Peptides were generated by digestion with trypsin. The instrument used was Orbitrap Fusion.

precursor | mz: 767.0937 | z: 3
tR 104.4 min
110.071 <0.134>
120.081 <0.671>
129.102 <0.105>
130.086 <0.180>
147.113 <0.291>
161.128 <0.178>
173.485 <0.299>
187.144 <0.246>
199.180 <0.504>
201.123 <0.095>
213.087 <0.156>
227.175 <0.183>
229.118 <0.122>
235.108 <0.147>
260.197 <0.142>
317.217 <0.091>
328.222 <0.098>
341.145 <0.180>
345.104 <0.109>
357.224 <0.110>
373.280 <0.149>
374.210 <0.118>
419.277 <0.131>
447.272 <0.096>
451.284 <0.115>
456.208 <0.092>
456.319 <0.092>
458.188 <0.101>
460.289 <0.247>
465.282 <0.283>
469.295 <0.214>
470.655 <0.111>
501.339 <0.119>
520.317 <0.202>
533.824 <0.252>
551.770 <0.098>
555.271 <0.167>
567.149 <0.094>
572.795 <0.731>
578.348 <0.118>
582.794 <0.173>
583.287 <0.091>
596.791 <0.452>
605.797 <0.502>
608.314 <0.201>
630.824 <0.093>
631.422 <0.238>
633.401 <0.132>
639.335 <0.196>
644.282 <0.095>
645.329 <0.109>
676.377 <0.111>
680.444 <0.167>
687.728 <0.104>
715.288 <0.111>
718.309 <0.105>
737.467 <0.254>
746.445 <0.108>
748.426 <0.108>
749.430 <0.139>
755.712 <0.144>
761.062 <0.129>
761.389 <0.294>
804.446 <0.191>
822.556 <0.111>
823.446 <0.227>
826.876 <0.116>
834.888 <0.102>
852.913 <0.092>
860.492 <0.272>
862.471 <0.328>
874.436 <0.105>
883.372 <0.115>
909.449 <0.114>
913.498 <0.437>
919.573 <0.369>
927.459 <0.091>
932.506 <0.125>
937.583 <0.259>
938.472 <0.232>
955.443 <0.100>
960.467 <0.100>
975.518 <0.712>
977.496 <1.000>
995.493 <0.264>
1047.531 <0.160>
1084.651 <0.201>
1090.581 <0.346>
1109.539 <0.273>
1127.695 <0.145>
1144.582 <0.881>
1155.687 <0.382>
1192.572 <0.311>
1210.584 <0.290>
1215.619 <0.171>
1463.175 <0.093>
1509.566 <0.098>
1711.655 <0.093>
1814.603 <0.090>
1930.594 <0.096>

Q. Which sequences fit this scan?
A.
- VTRPILGISFAPDQSSEALGIK - near certain

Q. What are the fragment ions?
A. 120.081 is immonium F; 129.102 is y1-H2O; 130.086 is y1-NH3; 147.113 is y1; 201.123 is b2; 260.197 is y2; 317.217 is y3; 341.145 is internal PDQ; 357.224 is b3; 460.289 is b9-H2O²⁺; 469.295 is b9²⁺; 501.339 is y5; 533.824 is b10-H2O²⁺; 572.795 is y11²⁺; 578.348 is b11²⁺; 608.314 is y12²⁺; 680.444 is b6; 737.467 is b7; 804.446 is y8; 919.573 is b9-H2O; 932.506 is y9; 937.583 is b9; 1047.531 is y10; 1084.651 is b10; 1127.695 is a11; 1144.582 is y11; 1155.687 is b11; 1215.619 is y12

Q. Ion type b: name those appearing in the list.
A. b2, b3, b6, b7, b9, b10 and b11.

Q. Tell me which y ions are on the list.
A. y1, y2, y3, y5, y8, y9, y10, y11 and y12.